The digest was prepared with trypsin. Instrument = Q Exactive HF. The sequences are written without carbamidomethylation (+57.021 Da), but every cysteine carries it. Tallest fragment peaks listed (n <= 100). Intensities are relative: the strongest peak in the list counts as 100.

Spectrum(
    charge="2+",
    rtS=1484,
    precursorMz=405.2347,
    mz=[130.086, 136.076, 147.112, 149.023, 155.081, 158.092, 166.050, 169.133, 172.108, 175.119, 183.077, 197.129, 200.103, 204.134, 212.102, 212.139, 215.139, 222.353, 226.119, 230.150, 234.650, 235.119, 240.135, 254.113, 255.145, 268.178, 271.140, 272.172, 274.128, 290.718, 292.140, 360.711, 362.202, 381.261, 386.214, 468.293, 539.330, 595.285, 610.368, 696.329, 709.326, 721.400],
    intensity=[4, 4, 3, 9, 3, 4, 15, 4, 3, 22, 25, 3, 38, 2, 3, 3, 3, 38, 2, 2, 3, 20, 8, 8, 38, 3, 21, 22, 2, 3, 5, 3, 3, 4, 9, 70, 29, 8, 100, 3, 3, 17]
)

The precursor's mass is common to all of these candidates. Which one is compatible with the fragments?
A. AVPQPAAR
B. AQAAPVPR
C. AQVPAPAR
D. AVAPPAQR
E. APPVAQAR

B, that is, AQAAPVPR.

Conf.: 99%
Annotated peaks: {"158.092": "y1-NH3", "169.133": "internal-PV-CO", "172.108": "a2", "175.119": "y1", "183.077": "b2-NH3", "197.129": "internal-PV", "200.103": "b2", "234.650": "y4²⁺", "240.135": "internal-AAP", "254.113": "b3-NH3", "255.145": "y2-NH3", "271.140": "b3", "272.172": "y2", "468.293": "y4", "539.330": "y5", "610.368": "y6", "721.400": "y7-NH3"}